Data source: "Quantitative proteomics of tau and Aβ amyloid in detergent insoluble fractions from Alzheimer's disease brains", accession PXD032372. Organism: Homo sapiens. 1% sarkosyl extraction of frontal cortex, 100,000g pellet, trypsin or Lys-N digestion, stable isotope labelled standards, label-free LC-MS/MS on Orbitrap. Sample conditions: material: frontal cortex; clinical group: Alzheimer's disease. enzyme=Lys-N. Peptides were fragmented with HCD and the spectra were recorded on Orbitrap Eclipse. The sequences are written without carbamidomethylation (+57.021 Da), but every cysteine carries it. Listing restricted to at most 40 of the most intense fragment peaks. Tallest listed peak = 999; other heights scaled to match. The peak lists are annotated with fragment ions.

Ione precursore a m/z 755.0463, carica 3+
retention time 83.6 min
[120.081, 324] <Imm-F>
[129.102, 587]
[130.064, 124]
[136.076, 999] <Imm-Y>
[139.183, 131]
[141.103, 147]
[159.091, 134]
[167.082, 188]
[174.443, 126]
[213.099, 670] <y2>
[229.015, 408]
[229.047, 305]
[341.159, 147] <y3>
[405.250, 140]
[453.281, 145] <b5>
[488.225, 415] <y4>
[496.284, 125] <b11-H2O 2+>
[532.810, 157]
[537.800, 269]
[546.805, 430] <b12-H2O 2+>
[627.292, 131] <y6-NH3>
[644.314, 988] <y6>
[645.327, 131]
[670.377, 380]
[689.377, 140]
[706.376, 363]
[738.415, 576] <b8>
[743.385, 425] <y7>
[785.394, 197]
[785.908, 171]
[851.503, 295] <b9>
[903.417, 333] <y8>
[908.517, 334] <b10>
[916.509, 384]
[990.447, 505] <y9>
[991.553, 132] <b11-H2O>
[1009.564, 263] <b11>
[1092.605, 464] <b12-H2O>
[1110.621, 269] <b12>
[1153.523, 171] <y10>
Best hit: KGPAVGIDLGTTYSCVGVFQHG 0.99
Modified residues: only the fixed ones
Chemical formula: C100H155N27O31S
Share of listed intensity explained: 65%
Backbone bonds with an ion: 13 of 21
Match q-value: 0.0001
Measured neutral mass: 2262.117 Da